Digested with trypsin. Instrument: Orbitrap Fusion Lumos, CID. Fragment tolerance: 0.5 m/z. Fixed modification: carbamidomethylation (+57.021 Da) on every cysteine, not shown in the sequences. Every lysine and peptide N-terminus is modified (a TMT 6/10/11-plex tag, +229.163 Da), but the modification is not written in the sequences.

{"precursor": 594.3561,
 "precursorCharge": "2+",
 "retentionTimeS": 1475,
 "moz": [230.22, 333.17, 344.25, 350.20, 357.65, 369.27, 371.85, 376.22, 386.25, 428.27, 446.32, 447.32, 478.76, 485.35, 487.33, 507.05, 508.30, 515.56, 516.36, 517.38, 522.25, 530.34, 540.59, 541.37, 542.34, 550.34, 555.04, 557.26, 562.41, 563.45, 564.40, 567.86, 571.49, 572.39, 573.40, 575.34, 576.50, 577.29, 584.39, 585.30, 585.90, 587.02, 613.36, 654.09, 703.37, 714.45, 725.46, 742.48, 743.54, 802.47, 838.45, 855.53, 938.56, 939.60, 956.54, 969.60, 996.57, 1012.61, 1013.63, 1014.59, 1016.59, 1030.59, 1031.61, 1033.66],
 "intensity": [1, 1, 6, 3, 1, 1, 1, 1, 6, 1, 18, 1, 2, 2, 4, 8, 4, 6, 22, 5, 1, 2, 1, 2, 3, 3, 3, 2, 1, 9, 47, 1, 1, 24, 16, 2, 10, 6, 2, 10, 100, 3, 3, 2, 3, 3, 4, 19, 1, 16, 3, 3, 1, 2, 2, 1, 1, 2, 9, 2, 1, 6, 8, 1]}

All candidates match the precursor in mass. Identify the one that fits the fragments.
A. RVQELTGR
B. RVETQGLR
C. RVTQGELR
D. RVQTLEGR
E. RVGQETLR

A fits best.

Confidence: 99%
Fragment ions: 446.32: y4, 575.34: y5, 703.37: y6, 802.47: y7, 386.25: b1, 613.36: b3, 742.48: b4, 855.53: b5, 1013.63: b7, 725.46: b4-NH3, 838.45: b5-NH3, 939.60: b6-NH3, 714.45: a4, 447.32: y4+i, 743.54: b4+i, 1014.59: b7+i